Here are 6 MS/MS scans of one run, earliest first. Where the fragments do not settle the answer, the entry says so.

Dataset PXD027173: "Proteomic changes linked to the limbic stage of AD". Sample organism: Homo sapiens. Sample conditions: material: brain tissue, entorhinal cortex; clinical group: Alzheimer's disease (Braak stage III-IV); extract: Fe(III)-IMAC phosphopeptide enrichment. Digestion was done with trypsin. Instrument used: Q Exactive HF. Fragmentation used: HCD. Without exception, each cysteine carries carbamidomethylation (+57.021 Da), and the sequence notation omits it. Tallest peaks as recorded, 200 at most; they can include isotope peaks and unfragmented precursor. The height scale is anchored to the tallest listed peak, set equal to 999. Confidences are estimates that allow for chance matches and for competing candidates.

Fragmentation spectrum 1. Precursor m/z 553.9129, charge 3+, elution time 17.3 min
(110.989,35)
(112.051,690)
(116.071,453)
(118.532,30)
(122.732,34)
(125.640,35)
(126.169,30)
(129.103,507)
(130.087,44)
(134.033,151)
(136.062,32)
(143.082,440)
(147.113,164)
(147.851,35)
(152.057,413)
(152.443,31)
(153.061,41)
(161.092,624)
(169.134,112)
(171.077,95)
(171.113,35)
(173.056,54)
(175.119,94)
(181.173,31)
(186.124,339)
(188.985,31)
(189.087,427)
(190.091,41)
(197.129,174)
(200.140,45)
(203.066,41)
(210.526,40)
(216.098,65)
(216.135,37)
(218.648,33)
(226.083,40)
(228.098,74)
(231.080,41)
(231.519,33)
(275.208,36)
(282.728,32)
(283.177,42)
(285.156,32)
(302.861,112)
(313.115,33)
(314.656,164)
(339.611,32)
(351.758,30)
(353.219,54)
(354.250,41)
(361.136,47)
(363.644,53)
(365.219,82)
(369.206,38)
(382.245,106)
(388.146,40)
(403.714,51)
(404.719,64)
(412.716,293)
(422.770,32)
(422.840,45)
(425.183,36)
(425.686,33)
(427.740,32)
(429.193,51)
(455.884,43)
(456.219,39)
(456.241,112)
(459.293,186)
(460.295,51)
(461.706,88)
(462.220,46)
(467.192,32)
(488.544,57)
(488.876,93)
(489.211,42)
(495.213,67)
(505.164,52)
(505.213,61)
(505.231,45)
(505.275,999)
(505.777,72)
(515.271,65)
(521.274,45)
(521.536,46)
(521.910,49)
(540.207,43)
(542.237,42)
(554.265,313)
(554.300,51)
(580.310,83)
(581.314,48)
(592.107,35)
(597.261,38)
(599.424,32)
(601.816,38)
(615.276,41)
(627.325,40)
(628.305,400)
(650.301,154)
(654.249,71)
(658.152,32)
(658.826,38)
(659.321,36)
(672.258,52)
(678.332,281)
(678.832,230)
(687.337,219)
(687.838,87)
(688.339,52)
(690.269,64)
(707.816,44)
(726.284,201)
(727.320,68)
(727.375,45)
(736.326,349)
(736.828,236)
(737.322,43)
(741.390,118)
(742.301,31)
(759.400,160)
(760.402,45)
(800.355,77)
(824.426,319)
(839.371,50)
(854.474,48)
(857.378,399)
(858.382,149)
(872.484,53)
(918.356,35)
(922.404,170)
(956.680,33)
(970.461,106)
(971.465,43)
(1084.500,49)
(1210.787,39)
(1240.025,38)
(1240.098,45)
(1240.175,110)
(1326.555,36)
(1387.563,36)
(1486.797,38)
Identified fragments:
147.113	y1+ +K
275.208	y2+ +K
459.293	y4+ +PS
800.355	y7+ +SSS(ph)
857.378	y8+ +G
429.193	y8++
970.461	y9+ +L
1084.500	y10+ +N
650.301	y12++ +SQ
707.816	y13++ +D
736.326	y14++ +G
189.087	b2+ +ST
361.136	b4+ +GD
690.269	b7+ +SQN
129.103	y1-H2O+
130.087	y1-NH3+
759.400	y8-H3PO4+
839.371	y8-H2O+
872.484	y9-H3PO4+
658.826	y13-H3PO4++
687.337	y14-H3PO4++
727.320	y14-H2O++
171.077	b2-H2O+
228.098	b3-H2O+
672.258	b7-H2O+
161.092	a2+
285.156	NLG internal
388.146	GDSQ internal
190.091	b2+ isotope
460.295	y4+ isotope
687.838	y14-H3PO4++ isotope
688.339	y14-H3PO4++ 2nd isotope
736.828	y14++ isotope
760.402	y8-H3PO4+ isotope
858.382	y8+ isotope
971.465	y9+ isotope
Best match: STGDSQNLGSSS(ph)PSKK
Confidence: more likely than not, 70%
Competing matches: STGDSQNLGSS(ph)SPSKK (less likely, 20%); STGDSQNLGS(ph)SSPSKK (less likely, 10%)
Source protein: Growth arrest-specific protein 7 (GAS7, O60861)
Protein positions: 152-167
Observed mass: 1658.717 Da

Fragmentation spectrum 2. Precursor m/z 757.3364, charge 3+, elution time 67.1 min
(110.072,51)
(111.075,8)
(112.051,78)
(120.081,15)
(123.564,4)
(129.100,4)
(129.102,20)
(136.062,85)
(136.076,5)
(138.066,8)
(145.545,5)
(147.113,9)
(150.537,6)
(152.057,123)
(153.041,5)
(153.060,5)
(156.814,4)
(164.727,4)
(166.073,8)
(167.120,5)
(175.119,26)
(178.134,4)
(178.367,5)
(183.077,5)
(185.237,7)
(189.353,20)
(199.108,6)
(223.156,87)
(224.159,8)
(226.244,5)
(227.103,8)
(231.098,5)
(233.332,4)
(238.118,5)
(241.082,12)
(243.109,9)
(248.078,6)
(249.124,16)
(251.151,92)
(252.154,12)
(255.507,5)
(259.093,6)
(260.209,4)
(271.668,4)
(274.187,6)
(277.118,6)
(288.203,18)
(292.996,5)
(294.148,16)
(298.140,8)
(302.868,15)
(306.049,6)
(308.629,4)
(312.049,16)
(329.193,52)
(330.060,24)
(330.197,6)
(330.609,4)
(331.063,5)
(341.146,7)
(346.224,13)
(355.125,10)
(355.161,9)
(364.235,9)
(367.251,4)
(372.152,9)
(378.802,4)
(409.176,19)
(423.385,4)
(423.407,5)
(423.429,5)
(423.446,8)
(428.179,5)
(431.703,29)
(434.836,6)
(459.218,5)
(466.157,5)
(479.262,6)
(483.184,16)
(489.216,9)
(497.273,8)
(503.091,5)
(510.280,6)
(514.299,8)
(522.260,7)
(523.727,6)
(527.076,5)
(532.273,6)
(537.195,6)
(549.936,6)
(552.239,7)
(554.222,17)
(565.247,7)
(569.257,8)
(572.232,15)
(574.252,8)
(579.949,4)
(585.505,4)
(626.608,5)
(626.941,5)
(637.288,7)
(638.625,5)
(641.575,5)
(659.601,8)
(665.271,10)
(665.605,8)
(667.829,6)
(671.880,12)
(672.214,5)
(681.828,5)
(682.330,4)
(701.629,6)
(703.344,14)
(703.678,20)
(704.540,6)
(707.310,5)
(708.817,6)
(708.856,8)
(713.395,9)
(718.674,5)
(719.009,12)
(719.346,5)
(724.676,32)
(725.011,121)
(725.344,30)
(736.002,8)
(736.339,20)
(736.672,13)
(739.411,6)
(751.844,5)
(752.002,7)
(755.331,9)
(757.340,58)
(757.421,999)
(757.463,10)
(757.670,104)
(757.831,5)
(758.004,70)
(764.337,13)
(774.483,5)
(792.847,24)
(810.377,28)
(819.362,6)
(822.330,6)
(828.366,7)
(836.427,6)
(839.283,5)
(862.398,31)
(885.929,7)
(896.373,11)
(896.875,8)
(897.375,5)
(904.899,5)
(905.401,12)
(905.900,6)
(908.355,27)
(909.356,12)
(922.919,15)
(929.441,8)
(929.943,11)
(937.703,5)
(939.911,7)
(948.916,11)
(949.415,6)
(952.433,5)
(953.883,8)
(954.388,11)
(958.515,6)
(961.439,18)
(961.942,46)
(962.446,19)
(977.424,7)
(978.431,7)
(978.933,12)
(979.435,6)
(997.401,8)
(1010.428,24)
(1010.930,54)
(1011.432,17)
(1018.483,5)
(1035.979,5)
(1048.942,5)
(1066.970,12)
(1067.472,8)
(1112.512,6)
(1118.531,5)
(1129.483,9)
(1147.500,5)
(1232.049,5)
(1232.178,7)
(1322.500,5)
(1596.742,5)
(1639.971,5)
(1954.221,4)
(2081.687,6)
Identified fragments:
175.119	y1+ +R
329.193	y3+ +PG
908.355	y8+
896.373	y17++
953.883	y18++ +D
1010.428	y19++ +L
1066.970	y20++ +I
251.151	b2+ +HI
364.235	b3+ +L
479.262	b4+ +D
836.427	b9+
681.828	b13++
810.377	y8-H3PO4+
904.899	y18-H3PO4++
961.439	y19-H3PO4++
978.431	y19-CH4SO++
346.224	b3-H2O+
1010.930	b19-H2O++
223.156	a2+
724.676	prec-H3PO4+++
736.002	prec-CH4SO+++
757.340	prec+++
110.072	imm. H
111.075	imm. H isotope
224.159	a2+ isotope
252.154	b2+ isotope
330.197	y3+ isotope
682.330	b13++ isotope
736.339	prec-CH4SO+++ isotope
736.672	prec-CH4SO+++ 2nd isotope
757.670	prec+++ isotope
758.004	prec+++ 2nd isotope
896.875	y17++ isotope
897.375	y17++ 2nd isotope
909.356	y8+ isotope
954.388	y18++ isotope
978.933	y19-CH4SO++ isotope
979.435	y19-CH4SO++ 2nd isotope
1011.432	b19-H2O++ isotope
1067.472	y20++ isotope
Best match: HILDGGSGVIM(ox)EHPGEES(ph)PGR
Confidence: highly likely, 90%
PTMs: oxidation on M11 and phosphorylation on S18
Molecular formula: C91H145N28O36PS
Bond coverage: 8 of 20
Source protein: Protein FAM171B (FAM171B, Q6P995)
Protein positions: 762-782
Observed mass: 2268.987 Da

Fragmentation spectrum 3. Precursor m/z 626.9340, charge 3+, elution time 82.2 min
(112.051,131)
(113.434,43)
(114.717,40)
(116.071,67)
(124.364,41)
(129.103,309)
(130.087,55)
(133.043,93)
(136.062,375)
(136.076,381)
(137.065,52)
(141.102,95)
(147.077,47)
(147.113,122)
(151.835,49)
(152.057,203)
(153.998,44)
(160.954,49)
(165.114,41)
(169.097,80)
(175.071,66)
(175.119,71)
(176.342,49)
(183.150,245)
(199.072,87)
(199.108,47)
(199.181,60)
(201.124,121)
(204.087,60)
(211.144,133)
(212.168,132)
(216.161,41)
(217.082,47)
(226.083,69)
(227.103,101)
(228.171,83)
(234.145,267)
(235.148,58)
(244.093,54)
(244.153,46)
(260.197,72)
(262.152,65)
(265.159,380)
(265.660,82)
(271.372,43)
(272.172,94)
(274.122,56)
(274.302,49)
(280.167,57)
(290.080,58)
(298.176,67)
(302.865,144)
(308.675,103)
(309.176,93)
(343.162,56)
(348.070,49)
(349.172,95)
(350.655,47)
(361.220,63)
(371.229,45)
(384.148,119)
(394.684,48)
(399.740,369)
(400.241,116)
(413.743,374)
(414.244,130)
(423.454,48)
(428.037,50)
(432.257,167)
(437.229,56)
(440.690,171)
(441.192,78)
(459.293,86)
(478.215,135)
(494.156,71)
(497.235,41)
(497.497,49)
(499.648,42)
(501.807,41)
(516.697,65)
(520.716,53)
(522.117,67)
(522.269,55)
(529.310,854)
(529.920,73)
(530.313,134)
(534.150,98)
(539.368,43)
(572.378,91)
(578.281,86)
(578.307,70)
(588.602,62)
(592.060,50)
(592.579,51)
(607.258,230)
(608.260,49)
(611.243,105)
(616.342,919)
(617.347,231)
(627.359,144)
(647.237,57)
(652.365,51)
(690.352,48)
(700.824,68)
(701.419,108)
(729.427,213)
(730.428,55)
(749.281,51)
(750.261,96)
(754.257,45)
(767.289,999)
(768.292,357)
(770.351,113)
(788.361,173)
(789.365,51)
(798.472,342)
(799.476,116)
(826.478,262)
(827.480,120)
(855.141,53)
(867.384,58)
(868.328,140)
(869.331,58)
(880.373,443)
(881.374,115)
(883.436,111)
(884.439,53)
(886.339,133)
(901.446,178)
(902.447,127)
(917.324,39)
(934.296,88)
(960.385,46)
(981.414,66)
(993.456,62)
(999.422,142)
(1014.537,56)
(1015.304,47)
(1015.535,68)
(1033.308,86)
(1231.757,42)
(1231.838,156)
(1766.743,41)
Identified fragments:
147.113	y1+ +K
234.145	y2+ +S
349.172	y3+ +D
478.215	y4+ +E
607.258	y5+ +E
767.289	y6+ +C
384.148	y6++
880.373	y7+ +L
440.690	y7++
993.456	y8+ +L
497.235	y8++
228.171	b2+ +VK
611.243	b5+ +SES(ph)
886.339	b8+ +MGS
999.422	b9+ +L
129.103	y1-H2O+
130.087	y1-NH3+
749.281	y6-H2O+
750.261	y6-NH3+
211.144	b2-NH3+
298.176	b3-NH3+
788.361	b8-H3PO4+
868.328	b8-H2O+
394.684	b8-H3PO4++
901.446	b9-H3PO4+
981.414	b9-H2O+
1014.537	b10-H3PO4+
371.229	GSLL internal
534.150	CEED internal
133.043	imm. C(cam)
235.148	y2+ isotope
441.192	y7++ isotope
608.260	y5+ isotope
768.292	y6+ isotope
789.365	b8-H3PO4+ isotope
869.331	b8-H2O+ isotope
881.374	y7+ isotope
902.447	b9-H3PO4+ isotope
1015.535	b10-H3PO4+ isotope
Best match: VKSES(ph)MGSLLCEEDSK
Confidence: about even, 55%
Competing matches: VKS(ph)ESMGSLLCEEDSK (about even, 45%)
Source protein: Sorbin and SH3 domain-containing protein 2 (SORBS2, O94875)
Protein positions: 400-415
Observed mass: 1877.780 Da

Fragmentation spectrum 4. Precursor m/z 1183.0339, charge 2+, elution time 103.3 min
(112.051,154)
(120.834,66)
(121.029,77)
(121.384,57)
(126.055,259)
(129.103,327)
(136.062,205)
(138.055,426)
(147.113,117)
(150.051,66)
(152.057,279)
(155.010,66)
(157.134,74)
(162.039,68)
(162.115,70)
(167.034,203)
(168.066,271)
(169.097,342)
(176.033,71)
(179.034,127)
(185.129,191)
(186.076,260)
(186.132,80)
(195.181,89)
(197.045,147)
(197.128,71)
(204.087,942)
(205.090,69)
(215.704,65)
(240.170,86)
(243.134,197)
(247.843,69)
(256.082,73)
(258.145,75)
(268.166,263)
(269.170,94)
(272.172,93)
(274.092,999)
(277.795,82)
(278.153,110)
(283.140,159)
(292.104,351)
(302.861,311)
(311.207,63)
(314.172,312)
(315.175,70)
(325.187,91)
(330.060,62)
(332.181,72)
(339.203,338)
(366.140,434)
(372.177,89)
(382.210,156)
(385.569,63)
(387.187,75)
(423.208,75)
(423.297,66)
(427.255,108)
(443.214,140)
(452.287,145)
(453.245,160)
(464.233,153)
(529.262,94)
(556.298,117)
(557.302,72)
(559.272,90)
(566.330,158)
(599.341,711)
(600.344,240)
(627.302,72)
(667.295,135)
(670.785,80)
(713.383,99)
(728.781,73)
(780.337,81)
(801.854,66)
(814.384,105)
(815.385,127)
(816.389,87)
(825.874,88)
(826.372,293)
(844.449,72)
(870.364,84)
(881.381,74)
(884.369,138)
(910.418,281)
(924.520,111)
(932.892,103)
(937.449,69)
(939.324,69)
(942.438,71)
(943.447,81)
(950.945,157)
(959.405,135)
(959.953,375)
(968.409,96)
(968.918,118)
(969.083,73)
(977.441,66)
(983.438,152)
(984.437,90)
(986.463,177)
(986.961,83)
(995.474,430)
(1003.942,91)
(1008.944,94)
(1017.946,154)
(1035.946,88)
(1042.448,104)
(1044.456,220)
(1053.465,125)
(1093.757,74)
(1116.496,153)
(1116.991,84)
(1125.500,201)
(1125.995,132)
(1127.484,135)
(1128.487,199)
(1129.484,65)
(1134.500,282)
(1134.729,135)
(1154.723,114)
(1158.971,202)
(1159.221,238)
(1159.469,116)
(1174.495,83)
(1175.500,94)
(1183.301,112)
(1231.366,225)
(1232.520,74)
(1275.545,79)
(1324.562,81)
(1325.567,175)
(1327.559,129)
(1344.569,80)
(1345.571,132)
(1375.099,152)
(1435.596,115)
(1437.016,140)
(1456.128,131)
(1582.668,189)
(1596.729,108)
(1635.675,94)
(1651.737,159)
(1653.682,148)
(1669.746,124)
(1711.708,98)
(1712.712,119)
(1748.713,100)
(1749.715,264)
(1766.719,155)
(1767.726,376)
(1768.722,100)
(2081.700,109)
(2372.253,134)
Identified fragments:
332.181	y3+ +ALE
599.341	y6+ +PAV
713.383	y7+ +N
258.145	b2+ +EK
387.187	b3+ +E
529.262	b5+ +AA
959.405	b10+
1174.495	b13+ +SGA
1275.545	b14+ +T
1766.719	b18+
243.134	y2-H2O+
314.172	y3-H2O+
1344.569	b15-H3PO4+
1748.713	b18-H2O+
1044.456	b22-NH3++
315.175	y3-H2O+ isotope
600.344	y6+ isotope
1175.500	b13+ isotope
1345.571	b15-H3PO4+ isotope
Best match: EKEAAGGNDSSGATS(ph)PINPAVALE
Confidence: about even, 45%
Competing matches: EKEAAGGNDSSGAT(ph)SPINPAVALE (less likely, 10%); other (about even, 45%)
Observed mass: 2364.053 Da

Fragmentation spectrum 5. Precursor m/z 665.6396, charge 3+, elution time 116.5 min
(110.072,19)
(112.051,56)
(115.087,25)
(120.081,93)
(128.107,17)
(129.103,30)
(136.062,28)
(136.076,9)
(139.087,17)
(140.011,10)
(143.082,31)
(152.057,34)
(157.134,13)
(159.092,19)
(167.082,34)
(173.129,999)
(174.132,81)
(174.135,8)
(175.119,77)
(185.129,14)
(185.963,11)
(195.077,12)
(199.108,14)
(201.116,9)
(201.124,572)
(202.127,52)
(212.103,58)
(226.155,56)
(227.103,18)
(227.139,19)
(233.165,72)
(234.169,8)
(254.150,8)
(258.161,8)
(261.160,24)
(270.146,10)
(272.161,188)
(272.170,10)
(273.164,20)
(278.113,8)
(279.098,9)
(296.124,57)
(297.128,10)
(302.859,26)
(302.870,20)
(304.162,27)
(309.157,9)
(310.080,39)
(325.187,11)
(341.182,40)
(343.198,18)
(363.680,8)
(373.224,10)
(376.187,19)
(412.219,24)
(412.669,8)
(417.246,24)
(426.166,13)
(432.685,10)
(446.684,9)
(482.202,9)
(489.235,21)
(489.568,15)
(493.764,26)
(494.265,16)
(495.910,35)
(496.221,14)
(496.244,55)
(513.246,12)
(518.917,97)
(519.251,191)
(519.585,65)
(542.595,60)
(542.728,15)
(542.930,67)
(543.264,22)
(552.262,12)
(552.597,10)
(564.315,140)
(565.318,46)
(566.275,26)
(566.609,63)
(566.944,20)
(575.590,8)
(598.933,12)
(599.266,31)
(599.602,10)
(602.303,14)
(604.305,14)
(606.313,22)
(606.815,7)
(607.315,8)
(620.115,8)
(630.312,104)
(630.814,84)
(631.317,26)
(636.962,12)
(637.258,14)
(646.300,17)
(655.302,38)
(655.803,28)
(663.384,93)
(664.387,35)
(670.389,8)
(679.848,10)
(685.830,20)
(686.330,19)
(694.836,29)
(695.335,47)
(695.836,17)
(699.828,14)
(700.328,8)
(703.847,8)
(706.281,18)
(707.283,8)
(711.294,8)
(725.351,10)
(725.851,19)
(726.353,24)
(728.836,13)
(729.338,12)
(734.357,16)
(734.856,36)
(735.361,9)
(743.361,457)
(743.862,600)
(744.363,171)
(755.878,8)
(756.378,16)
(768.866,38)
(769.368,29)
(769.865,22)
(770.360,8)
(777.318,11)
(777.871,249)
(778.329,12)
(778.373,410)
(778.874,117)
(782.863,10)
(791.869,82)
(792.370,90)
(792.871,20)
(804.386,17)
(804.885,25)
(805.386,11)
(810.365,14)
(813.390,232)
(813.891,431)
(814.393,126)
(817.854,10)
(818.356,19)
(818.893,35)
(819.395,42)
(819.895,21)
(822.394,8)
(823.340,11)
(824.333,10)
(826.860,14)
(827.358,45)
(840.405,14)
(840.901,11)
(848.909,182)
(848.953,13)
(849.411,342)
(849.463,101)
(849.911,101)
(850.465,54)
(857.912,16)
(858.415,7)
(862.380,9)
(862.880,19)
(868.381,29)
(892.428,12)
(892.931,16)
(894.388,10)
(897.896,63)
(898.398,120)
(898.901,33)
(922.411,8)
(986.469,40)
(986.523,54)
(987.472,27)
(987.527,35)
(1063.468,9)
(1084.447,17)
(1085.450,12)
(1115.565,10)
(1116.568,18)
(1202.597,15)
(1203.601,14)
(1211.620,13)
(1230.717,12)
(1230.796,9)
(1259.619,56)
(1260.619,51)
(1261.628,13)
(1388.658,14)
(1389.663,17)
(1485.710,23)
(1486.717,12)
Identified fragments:
175.119	y1+ +R
824.333	y7+
412.669	y7++
1084.447	y9+ +PY
542.728	y9++
655.302	y11++ +PK
728.836	y12++ +F
810.365	y13++ +Y
261.160	b2+ +LF
376.187	b3+ +D
726.353	y7-H3PO4+
363.680	y7-H3PO4++
986.469	y9-H3PO4+
1211.620	y11-H3PO4+
606.313	y11-H3PO4++
646.300	y11-H2O++
679.848	y12-H3PO4++
818.893	y14-H3PO4++
892.428	y15-H3PO4++
233.165	a2+
120.081	imm. F
136.076	imm. Y
234.169	a2+ isotope
606.815	y11-H3PO4++ isotope
607.315	y11-H3PO4++ 2nd isotope
655.803	y11++ isotope
729.338	y12++ isotope
819.395	y14-H3PO4++ isotope
819.895	y14-H3PO4++ 2nd isotope
892.931	y15-H3PO4++ isotope
987.472	y9-H3PO4+ isotope
1085.450	y9+ isotope
Best match: LFDYFPKPYPNS(ph)EAAR
Confidence: highly likely, 90%
PTMs: phosphorylation on S12
Molecular formula: C91H128N21O28P
Bond coverage: 7 of 15
Source protein: Cytochrome c1, heme protein, mitochondrial (CYC1, P08574)
Protein positions: 171-186
Observed mass: 1993.897 Da

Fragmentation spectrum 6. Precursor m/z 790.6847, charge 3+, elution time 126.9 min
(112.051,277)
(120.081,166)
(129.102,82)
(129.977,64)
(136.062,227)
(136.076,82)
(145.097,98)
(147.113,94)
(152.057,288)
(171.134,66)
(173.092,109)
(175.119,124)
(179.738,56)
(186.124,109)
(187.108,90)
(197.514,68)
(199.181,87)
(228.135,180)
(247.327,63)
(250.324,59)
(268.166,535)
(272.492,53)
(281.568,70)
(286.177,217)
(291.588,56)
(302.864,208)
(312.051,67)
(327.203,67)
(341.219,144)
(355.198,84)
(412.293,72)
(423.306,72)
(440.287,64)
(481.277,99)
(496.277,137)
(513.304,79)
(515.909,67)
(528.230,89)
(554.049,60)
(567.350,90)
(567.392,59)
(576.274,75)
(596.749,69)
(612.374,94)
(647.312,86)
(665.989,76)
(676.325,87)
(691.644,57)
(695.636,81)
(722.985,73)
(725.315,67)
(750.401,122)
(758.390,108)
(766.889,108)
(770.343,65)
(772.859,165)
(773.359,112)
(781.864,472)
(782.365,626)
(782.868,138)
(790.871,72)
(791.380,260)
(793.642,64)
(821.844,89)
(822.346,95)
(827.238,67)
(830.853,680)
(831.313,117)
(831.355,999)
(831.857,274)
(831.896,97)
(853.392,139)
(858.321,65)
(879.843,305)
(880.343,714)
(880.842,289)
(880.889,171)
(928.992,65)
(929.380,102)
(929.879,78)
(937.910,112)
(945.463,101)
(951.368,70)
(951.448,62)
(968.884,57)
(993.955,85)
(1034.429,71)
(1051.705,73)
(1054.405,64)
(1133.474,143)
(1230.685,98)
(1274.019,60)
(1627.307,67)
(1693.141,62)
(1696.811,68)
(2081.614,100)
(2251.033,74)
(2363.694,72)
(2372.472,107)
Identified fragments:
175.119	y1+ +R
576.274	y5+
647.312	y6+ +A
951.368	y8+ +HS(ph)
831.313	y14++
879.843	y15++ +P
929.380	y16++ +V
173.092	b2+ +AT
286.177	b3+ +L
513.304	b5+ +LN
612.374	b6+ +V
853.392	y8-H3PO4+
1133.474	y10-H3PO4+
830.853	y15-H3PO4++
993.955	y18-H3PO4++
1034.429	y18-NH3++
268.166	b3-H2O+
496.277	b5-NH3+
1696.811	b16-H3PO4+
145.097	a2+
327.203	LNV internal
341.219	LLN internal
440.287	LLNV internal
528.230	PDLSD internal
831.355	y15-H3PO4++ isotope
831.857	y15-H3PO4++ 2nd isotope
929.879	y16++ isotope
Best match: ATLLNVPDLSDS(ph)IHS(ph)ANASER
Confidence: highly likely, 90%
Competing matches: ATLLNVPDLS(ph)DSIHS(ph)ANASER (less likely, 5%)
PTMs: phosphorylation on S12 and phosphorylation on S15
Molecular formula: C92H154N28O41P2
Bond coverage: 9 of 20
Source protein: Tight junction protein 1 (TJP1, Q07157)
Protein positions: 266-286
Observed mass: 2369.032 Da